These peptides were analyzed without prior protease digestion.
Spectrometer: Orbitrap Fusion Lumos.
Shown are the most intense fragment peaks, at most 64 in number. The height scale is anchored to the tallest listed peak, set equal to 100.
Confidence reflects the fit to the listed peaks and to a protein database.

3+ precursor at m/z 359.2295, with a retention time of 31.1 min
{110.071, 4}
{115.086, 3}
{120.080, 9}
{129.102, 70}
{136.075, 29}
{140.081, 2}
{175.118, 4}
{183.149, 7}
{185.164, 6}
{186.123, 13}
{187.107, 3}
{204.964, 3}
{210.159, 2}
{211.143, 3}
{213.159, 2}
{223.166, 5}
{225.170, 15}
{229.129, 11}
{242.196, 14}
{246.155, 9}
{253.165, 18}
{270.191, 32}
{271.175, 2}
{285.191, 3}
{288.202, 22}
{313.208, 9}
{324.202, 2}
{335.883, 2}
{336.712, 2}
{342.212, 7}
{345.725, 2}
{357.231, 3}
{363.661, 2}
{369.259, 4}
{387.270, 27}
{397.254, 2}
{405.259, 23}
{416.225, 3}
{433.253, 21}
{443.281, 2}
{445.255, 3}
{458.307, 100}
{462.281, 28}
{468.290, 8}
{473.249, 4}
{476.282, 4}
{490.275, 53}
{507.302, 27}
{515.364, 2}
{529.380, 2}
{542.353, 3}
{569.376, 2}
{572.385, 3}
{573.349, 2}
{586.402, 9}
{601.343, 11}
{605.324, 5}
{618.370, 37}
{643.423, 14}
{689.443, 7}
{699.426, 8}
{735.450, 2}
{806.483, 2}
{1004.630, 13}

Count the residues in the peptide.
A total of 9 residues.

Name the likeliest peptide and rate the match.
RLYGKVLRA (0.99)

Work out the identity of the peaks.
  136.075 Y immonium
  185.164 internal VL-CO
  186.123 internal GK
  213.159 internal VL
  229.129 y2-NH3
  242.196 a2
  246.155 y2
  253.165 b2-NH3
  270.191 b2
  285.191 y5-NH3(2+)
  342.212 y3-NH3
  369.259 internal VLR
  405.259 a3
  416.225 b3-NH3
  433.253 b3
  458.307 y4
  462.281 a4
  473.249 b4-NH3
  490.275 b4
  569.376 y5-NH3
  586.402 y5
  601.343 b5-NH3
  618.370 b5
  643.423 y6
  699.426 b6-H2O
  806.483 y7

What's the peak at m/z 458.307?
The signal at m/z 458.307 is annotated y4: the last 4 residues (VLRA), charge 1+.

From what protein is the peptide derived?
Polypyrimidine tract-binding protein 3 (PTBP3, O95758, Homo sapiens), residues 419 to 427.

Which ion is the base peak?
The peak at m/z 458.307 belongs to y4, i.e. the last 4 residues (VLRA), charge 1+.